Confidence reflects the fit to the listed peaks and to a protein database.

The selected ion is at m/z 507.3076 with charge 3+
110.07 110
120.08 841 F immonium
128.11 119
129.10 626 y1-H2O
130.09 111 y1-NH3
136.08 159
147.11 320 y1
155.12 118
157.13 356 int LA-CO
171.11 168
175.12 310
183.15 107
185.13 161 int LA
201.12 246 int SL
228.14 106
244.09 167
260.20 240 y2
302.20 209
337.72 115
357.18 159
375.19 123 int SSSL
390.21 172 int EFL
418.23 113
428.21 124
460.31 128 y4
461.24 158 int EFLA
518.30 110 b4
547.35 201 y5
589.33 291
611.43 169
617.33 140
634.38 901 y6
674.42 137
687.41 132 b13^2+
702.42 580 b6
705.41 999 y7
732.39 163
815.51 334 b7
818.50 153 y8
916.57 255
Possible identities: {"LKEFLALASSSLLK": 0.98}
Modified residues: none
Formula: C71H122N16O20
Theoretical neutral mass: 1518.9021 Da
Share of listed intensity explained: 68%
Bonds covered: 8 of 13
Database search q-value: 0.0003
Protein match: Nck-associated protein 1 (NCKAP1, Q9Y2A7)
Protein positions: 1055-1068
Precursor neutral mass: 1518.901 Da
Stretches of unproven order: L1-F4, L5-A6, S11-L12

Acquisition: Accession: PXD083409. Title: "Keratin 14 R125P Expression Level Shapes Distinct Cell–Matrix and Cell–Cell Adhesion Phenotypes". The sample material stems from Homo sapiens. Experimental condition: material: integrin adhesion complexes from keratinocytes; time: 72 h culture; extract: DTBP-crosslinked integrin adhesion complex isolation, in-gel trypsin digestion. Enzyme used for proteolysis: trypsin. Measured on Q Exactive HF.